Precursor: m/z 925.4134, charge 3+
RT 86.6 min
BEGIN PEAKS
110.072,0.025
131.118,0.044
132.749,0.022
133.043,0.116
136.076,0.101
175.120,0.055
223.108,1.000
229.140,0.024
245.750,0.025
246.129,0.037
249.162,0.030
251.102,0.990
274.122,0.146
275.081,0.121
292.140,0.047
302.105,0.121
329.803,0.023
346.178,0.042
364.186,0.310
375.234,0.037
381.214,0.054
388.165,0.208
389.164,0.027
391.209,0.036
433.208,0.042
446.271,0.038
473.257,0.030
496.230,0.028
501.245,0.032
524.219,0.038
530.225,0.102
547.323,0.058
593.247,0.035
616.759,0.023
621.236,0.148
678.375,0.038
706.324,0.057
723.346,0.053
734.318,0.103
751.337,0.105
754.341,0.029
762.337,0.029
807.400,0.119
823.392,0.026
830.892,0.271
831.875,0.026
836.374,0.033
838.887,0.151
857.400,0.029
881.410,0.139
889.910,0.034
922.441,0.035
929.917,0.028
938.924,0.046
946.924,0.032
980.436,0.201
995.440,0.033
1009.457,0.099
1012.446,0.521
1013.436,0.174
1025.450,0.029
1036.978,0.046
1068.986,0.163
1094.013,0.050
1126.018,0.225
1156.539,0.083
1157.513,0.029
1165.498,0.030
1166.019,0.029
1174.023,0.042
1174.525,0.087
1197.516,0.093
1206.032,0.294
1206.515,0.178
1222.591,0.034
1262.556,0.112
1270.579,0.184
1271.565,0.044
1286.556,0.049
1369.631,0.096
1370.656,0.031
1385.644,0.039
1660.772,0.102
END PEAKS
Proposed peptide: SYLC[Carbamidomethyl]NIM[Oxidation]DTPGHVNFSDEMTASLR
Posterior probability: 0.99
Competing matches: none
Mods: carbamidomethylation on C4 and oxidation on M7
Chemical formula: C116H180N32O41S3
Calculated mass: 2773.2146 Da
Explained intensity: 76%
Residues the ladder does not order: S1-Y2, P10-H12, E18-M19, S22-L23
Fragment annotation: 110.072 (immonium H), 133.043 (immonium C(cam)), 136.076 (immonium Y), 175.120 (y1), 223.108 (a2), 251.102 (b2), 274.122 (internal-LC[Carbamidomethyl]), 275.081 (internal-C[Carbamidomethyl]N), 292.140 (internal-PGH), 346.178 (b3-H2O), 364.186 (b3), 375.234 (y3), 388.165 (internal-LC[Carbamidomethyl]N), 391.209 (internal-PGHV), 446.271 (y4), 496.230 (y9-H2O 2+), 501.245 (internal-LC[Carbamidomethyl]NI), 524.219 (b4), 547.323 (y5), 621.236 (b5-NH3), 723.346 (a6), 734.318 (b6-NH3), 751.337 (b6), 807.400 (y7), 830.892 (y15 2+), 881.410 (y16 2+), 922.441 (y8), 929.917 (y17-H2O 2+), 938.924 (y17 2+), 1009.457 (y9), 1012.446 (y18 2+), 1068.986 (y19 2+), 1094.013 (y20-CH4SO 2+), 1126.018 (y20 2+), 1156.539 (y10), 1174.023 (y21-CH4SO 2+), 1174.525 (y21-CH4SO 2+ 13C), 1197.516 (y21-NH3 2+), 1206.032 (y21 2+), 1262.556 (y22 2+), 1270.579 (y11), 1369.631 (y12), 1660.772 (y15)

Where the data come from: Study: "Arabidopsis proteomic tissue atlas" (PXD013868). Biological source: Arabidopsis thaliana. The sample: strain: Columbia-0; genotype: wild type. The digest was prepared with trypsin. Spectra were acquired by HCD fragmentation; the instrument was Q Exactive HF.